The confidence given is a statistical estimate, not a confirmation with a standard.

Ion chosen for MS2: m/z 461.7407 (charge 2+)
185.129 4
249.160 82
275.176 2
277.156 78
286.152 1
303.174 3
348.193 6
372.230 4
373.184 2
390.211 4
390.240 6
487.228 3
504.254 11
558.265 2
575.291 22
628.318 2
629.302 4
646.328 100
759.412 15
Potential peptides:
  YLAANSGAR: 99%
Formula: C39H63N13O13 | Calculated mass: 921.4668 Da | Precursor mass error: +0.0 ppm | Share of listed intensity explained: 96% | Observed mass: 921.467 Da
Assignments:
| m/z | ion |
|---|---|
| 185.129 | int(LA) |
| 249.160 | a2 |
| 277.156 | b2 |
| 286.152 | y3-17 |
| 348.193 | b3 |
| 373.184 | y4-17 |
| 390.211 | y4 |
| 487.228 | y5-17 |
| 504.254 | y5 |
| 558.265 | y6-17 |
| 575.291 | y6 |
| 628.318 | y7-18 |
| 629.302 | y7-17 |
| 646.328 | y7 |
| 759.412 | y8 |

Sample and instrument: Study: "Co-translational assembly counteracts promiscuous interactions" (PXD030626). Species: Saccharomyces cerevisiae. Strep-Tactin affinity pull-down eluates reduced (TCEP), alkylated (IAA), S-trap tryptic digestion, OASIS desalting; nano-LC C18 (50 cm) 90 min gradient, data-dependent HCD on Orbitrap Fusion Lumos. Conditions of this sample: material: affinity pull-down eluate. Proteins were proteolysed with trypsin. What were the spectra measured on? Orbitrap Fusion Lumos. Fragment m/z values are singly charged equivalents where a charge could be assigned, and as recorded otherwise.